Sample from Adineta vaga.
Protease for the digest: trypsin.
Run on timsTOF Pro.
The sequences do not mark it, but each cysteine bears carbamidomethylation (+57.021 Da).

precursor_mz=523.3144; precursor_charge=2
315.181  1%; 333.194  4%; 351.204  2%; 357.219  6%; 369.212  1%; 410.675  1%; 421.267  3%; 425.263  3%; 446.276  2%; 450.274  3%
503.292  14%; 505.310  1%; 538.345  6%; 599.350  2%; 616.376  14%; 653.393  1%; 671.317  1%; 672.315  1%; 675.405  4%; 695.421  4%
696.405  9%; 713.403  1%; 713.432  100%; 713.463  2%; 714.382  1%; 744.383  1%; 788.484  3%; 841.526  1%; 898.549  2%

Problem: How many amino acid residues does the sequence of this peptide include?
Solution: The peptide has 10 residues.

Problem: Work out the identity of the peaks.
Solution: 315.181 b3-18; 333.194 b3; 351.204 b7^2; 357.219 y7^2; 369.212 int(PLGT); 421.267 y8^2; 446.276 y4; 503.292 y5; 599.350 y6-17; 616.376 y6; 695.421 y7-18; 696.405 y7-17; 713.432 y7; 841.526 y8; 898.549 y9

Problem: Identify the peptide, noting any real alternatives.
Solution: {"FGKPLGTVAR": "almost certain, 99%"}